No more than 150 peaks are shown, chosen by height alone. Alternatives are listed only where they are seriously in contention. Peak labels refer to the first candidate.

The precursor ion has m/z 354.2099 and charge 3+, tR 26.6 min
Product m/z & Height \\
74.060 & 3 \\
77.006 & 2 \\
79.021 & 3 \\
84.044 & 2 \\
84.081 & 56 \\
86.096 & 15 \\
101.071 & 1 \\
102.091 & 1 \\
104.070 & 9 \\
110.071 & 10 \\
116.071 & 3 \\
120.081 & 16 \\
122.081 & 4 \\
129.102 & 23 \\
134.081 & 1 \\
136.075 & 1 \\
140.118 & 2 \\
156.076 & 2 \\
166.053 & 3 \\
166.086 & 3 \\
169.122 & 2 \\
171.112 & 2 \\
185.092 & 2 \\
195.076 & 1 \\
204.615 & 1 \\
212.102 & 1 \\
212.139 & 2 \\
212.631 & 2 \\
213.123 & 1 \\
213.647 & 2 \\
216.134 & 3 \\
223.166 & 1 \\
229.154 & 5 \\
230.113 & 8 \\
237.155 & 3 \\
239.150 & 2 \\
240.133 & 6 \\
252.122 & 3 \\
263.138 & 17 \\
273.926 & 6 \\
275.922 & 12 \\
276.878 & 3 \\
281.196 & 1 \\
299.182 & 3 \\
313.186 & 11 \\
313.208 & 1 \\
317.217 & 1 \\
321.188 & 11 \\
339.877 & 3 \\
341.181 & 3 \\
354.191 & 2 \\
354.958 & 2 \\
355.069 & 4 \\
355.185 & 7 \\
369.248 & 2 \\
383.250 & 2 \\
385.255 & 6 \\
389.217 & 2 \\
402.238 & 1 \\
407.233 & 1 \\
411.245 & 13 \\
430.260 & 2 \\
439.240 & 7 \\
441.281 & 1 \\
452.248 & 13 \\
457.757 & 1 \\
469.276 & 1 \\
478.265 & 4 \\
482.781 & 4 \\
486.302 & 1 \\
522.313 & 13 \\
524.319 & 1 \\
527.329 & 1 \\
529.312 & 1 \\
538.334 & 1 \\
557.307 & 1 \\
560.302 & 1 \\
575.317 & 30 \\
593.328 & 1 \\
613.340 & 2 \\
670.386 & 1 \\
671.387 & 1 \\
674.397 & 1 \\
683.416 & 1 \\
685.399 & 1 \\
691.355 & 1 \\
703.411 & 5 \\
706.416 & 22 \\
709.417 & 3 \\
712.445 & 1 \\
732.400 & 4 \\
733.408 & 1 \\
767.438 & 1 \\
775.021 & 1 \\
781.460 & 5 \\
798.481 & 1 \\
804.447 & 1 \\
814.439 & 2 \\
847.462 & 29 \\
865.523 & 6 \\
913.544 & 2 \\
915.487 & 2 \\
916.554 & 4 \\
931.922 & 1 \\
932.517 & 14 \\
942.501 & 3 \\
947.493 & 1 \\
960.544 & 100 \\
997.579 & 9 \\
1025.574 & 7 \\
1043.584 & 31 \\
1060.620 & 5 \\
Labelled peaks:
166.086: y1 +F
263.138: y2 +P
478.265: y4 +SK
575.317: y5 +P
703.411: y6 +K
932.517: y8 +TQ
486.302: b4
670.386: b6 +PS
798.481: b7 +K
557.307: y5-H2O
685.399: y6-H2O
814.439: y7-NH3
407.233: y7-H2O(2+)
915.487: y8-NH3
457.757: y8-H2O(2+)
212.139: b2-H2O
213.123: b2-NH3
341.181: b3-NH3
469.276: b4-NH3
781.460: b7-NH3
74.060: immonium T
84.044: immonium Q-NH3
84.081: immonium K-NH3
101.071: immonium Q
120.081: immonium F
671.387: b6 isotope
Peptide call: KTQKPSKPF, confident
Elemental formula: C49H81N13O13
Error: +0.2 ppm
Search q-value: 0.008
Taxon: Homo sapiens
Precursor neutral mass: 1059.608 Da
Stretches of unproven order: T2-Q3

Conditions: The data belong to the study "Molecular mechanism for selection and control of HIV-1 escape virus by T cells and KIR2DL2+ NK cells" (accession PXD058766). Species listed for the study: Homo sapiens and Human immunodeficiency virus 1. Sample conditions: strain: CD4.221-C*12:02; material: B lymphoblastoid cells; treatment: HIV-1 NL4-3 infection; genotype: virus wild type; time: 3 days post infection; extract: HLA class I peptides (W6/32 immunoprecipitation); fraction: even fraction pool. Keep in mind that nobody digested this sample with a protease before measuring it. Instrument = Q Exactive HF.